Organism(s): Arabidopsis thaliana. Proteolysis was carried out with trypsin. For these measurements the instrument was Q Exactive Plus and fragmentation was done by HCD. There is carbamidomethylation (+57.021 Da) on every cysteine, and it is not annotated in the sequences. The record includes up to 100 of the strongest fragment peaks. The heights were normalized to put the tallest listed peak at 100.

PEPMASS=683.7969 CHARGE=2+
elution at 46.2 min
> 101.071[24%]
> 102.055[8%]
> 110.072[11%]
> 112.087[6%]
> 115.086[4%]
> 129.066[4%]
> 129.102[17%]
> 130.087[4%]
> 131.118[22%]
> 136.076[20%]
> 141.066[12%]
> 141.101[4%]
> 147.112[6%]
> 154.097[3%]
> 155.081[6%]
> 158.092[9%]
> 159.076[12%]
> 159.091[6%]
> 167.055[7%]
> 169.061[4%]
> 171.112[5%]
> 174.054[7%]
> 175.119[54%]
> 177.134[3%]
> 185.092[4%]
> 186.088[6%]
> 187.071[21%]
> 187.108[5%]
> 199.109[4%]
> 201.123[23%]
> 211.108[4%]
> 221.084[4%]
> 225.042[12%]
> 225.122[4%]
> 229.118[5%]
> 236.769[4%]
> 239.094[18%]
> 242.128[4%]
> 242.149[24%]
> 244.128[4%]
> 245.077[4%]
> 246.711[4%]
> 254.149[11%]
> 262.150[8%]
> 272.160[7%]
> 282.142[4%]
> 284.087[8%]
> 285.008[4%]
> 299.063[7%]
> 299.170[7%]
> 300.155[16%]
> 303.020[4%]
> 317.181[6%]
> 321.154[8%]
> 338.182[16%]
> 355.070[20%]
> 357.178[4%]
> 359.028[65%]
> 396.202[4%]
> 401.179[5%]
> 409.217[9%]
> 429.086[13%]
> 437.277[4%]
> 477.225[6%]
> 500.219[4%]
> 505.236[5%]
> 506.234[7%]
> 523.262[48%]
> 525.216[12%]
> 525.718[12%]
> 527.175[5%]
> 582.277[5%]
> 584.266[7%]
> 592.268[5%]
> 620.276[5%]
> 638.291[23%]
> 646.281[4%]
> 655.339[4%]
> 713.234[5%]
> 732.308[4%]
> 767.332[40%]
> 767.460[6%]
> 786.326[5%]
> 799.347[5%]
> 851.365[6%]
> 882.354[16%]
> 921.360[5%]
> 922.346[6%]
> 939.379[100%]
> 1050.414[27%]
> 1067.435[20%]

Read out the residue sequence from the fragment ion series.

Precursor (2+) at m/z 683.7969: neutral mass 1365.579 Da.

y ladder (C-terminus first), start = water + proton (19.018):
y1 175.119: +156.101 = R
y2 338.182: +163.063 = Y
y3 409.217: +71.035 = A
y4 523.262: +114.045 = N
y5 638.291: +115.029 = D
y6 767.332: +129.041 = E
y7 882.354: +115.022 = D
y8 939.379: +57.025 = G
y9 1067.435: +128.056 = Q
Remainder from the last y ion to MH+: 299.15 = a gap that could be L/I + W

b series (read from the N-terminus; start 1.007, a proton):
b ion 187.071: +186.064 = a gap that could be W, or A + D, or E + G
b ion 300.155: +113.084 = L/I

The steps fix <186.064>LQGDEDNAYR, where a mass stands for residues that they leave open. Read L as L or I.

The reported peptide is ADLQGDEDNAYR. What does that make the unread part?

AD weighs 186.064, for the gap of 186.064.
Total: 1365.580 Da calculated, 1365.579 Da from the precursor.

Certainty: 0.99
Ion assignments: [(939.379, "y8"), (175.119, "y1"), (523.262, "y4"), (767.332, "y6"), (1050.414, "y9-17"), (101.071, "immonium Q"), (242.149, "int LQ"), (201.123, "int DL-28"), (638.291, "y5"), (187.071, "b2"), (136.076, "immonium Y"), (1067.435, "y9"), (882.354, "y7"), (338.182, "y2"), (300.155, "b3"), (159.076, "a2"), (525.718, "y9-18^2+ M+1"), (525.216, "y9-18^2+"), (409.217, "y3"), (158.092, "y1-17"), (321.154, "y2-17"), (102.055, "immonium E"), (299.170, "int LQG"), (272.160, "a3"), (506.234, "y4-17"), (186.088, "int QG"), (922.346, "y8-17"), (112.087, "immonium R-17"), (921.360, "y8-18"), (620.276, "y5-18"), (229.118, "int DL"), (245.077, "int DE"), (169.061, "b2-18"), (357.178, "int DLQ"), (282.142, "b3-18")]